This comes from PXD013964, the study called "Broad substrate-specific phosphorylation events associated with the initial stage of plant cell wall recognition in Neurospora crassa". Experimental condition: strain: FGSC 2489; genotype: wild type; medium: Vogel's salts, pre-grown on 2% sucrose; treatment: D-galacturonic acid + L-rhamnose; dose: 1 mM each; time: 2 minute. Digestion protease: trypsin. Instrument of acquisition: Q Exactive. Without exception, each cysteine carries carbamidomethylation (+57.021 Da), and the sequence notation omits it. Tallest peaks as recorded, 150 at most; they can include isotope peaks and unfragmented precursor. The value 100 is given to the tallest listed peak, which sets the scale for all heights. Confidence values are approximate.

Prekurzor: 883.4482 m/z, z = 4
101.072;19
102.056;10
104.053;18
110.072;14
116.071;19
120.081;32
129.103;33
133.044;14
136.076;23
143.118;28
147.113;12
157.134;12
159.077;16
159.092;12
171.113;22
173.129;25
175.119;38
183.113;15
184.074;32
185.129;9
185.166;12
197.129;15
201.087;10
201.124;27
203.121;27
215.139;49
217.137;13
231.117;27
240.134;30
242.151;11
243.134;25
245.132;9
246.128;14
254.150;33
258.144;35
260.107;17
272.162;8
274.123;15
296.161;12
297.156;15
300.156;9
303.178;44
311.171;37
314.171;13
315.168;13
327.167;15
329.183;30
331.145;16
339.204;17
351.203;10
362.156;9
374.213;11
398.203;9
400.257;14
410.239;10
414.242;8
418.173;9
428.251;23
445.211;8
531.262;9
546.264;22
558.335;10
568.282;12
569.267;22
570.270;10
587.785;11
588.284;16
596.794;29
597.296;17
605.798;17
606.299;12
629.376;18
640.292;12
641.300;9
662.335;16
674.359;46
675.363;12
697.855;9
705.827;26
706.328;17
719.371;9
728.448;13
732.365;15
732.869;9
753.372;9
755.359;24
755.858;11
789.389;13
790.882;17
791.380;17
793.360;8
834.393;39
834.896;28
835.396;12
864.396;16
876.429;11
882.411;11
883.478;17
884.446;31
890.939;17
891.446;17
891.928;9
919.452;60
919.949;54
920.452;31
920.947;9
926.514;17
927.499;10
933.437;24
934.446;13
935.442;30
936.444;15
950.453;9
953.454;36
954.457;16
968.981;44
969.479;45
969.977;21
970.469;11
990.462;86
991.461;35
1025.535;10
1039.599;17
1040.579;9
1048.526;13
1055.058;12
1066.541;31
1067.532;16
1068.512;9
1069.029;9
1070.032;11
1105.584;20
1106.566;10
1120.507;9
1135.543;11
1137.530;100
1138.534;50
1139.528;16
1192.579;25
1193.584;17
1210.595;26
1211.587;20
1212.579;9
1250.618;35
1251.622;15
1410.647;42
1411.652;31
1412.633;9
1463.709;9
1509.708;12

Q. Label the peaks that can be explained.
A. y1 +R 175.119 | y2 +Q 303.178 | y4 +NE 546.264 | y5 +K 674.359 | y6 +D 789.389 | y7 +S 876.429 | y8 +G 933.437 | y9 +G 990.462 | y10 +F 1137.530 | y10++ 569.267 | y11 +I 1250.618 | y12 +C 1410.647 | y12++ 705.827 | y13 +V 1509.708 | y13++ 755.359 | y14++ +A 790.882 | y15++ +S 834.393 | y16++ +L 890.939 | y17++ +G 919.452 | y18++ +V 968.981 | y19++ +L 1025.535 | y20++ +S 1069.029 | b2 +EL 243.134 | b3 +A 314.171 | b4 +M 445.211 | b9 953.454 | b10 +L 1066.541 | b12 +SG 1210.595 | b12++ 605.798 | b13++ +L 662.335 | b14++ +A 697.855 | y10-NH3 1120.507 | b3-H2O 296.161 | b7-H2O 793.360 | b8-H2O 864.396 | b9-H2O 935.442 | b10-H2O 1048.526 | b11-H2O++ 568.282 | b12-H2O 1192.579 | b12-H2O++ 596.794 | b15-H2O++ 732.365 | a1 102.056 | a2 215.139 | GL-CO internal 143.118 | LA-CO internal 157.134 | AS internal 159.077 | GL internal 171.113 | LS-CO internal 173.129 | LS-H2O internal 183.113 | LA internal 185.129 | LS internal 201.124 | LSG-H2O internal 240.134 | GLA internal 242.151 | CI-CO internal 246.128 | ALS-H2O internal 254.150 | LSG internal 258.144 | MQ internal 260.107 | ALS internal 272.162 | CI internal 274.123 | ALSG internal 329.183 | AMQ internal 331.145 | SAVC internal 418.173 | immonium Q 101.072 | immonium M 104.053 | immonium H 110.072 | immonium F 120.081 | immonium C(cam) 133.044 | b12-H2O++ isotope 597.296 | b12++ isotope 606.299 | y5 isotope 675.363 | y12++ isotope 706.328 | b15-H2O++ isotope 732.869 | y13++ isotope 755.858 | y14++ isotope 791.380 | y15++ isotope 834.896 | y15++ 2nd isotope 835.396 | y16++ isotope 891.446 | y17++ isotope 919.949 | y17++ 2nd isotope 920.452 | y17++ 3rd isotope 920.947 | y8 isotope 934.446 | b9-H2O isotope 936.444 | b9 isotope 954.457 | y18++ isotope 969.479 | y18++ 2nd isotope 969.977 | y9 isotope 991.461 | y10 isotope 1138.534 | y10 2nd isotope 1139.528 | b12-H2O isotope 1193.584 | y11 isotope 1251.622 | y12 isotope 1411.652

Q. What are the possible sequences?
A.
* ELAMQTHAALSGLASLVGLSAVCIFGGSDKNEQR (0.99)

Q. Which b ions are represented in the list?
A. b2, b3, b4, b9, b10, b12, b13 and b14.

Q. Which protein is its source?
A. ATP-dependent RNA helicase dbp-3 (dbp-3, Q7S5R1), residues 268 to 301.

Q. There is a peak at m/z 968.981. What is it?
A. m/z 968.981: y18++, the last 18 residues (VGLSAVCIFGGSDKNEQR), charge 2+.

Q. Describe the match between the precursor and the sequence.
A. The error is -0.6 ppm, given a calculated m/z of 883.4487.